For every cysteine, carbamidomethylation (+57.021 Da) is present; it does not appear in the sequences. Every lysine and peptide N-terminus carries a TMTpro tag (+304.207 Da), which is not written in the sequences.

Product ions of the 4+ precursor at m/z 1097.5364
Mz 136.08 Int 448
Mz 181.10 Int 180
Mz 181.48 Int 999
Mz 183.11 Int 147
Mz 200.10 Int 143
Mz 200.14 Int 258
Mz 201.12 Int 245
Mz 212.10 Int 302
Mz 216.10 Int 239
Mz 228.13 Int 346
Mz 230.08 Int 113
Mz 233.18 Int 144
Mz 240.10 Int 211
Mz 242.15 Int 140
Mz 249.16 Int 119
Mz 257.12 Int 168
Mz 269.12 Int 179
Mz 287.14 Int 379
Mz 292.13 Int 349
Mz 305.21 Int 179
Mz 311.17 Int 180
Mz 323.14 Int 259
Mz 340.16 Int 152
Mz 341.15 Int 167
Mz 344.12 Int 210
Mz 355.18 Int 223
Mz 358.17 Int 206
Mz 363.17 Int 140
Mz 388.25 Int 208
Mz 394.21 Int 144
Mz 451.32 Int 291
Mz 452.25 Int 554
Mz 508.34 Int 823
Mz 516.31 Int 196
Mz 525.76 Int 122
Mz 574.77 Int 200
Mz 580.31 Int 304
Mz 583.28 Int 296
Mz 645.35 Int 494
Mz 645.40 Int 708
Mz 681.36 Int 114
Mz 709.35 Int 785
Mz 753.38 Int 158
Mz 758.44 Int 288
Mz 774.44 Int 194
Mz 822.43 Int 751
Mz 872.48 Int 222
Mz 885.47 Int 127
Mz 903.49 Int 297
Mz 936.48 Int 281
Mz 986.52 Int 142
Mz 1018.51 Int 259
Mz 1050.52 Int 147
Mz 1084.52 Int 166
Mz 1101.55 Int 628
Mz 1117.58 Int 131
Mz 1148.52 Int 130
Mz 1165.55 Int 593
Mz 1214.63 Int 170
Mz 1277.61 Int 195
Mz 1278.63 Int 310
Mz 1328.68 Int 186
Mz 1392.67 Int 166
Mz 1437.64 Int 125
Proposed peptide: M(+15.99)QELNNDINLQQTVIYQASQALNCCVDEEHGK
Conf.: 99%
Modified residues: oxidation on M1; Calculated monoisotopic mass: 4386.1176 Da; Precursor mass error: -0.2 ppm; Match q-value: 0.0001; Protein match: Anillin (Anln, Q8K298); Organism: Mus musculus; Order taken from the database: L10-N23
Annotated peaks: [(136.08, "Y immonium"), (183.11, "int(TV-H2O)"), (200.10, "int(QA)"), (200.14, "int(LN-CO)"), (201.12, "int(TV)"), (216.10, "int(SQ)"), (228.13, "int(LN)"), (230.08, "int(ND)"), (242.15, "int(LQ)"), (257.12, "int(QQ)"), (269.12, "int(QAS-H2O)"), (287.14, "int(QAS)"), (292.13, "int(YQ)"), (305.21, "intact tag"), (340.16, "int(QQT-H2O)"), (344.12, "int(NND)"), (358.17, "int(QQT)"), (363.17, "int(YQA)"), (451.32, "y1+"), (452.25, "b1+"), (508.34, "y2+"), (516.31, "b2-CH4SO+"), (580.31, "b2+"), (645.35, "b3-CH4SO+"), (645.40, "y3+"), (681.36, "a3+"), (709.35, "b3+"), (758.44, "b4-CH4SO+"), (774.44, "y4+"), (822.43, "b4+"), (872.48, "b5-CH4SO+"), (885.47, "y5-H2O+"), (903.49, "y5+"), (936.48, "b5+"), (986.52, "b6-CH4SO+"), (1018.51, "y6+"), (1050.52, "b6+"), (1101.55, "b7-CH4SO+"), (1117.58, "y7+"), (1148.52, "b7-NH3+"), (1165.55, "b7+"), (1214.63, "b8-CH4SO+"), (1277.61, "y8+"), (1278.63, "b8+"), (1328.68, "b9-CH4SO+"), (1392.67, "b9+"), (1437.64, "y9+")]

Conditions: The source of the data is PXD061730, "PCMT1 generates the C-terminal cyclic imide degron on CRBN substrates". The study covers Homo sapiens and Mus musculus. Sample details: run type: fraction series; material: hippocampus; tmt channels: wild type and Crbn knockout mice (4 each); fraction: 14. The digesting enzyme was trypsin. The instrument was Orbitrap Eclipse, and the fragmentation method was HCD.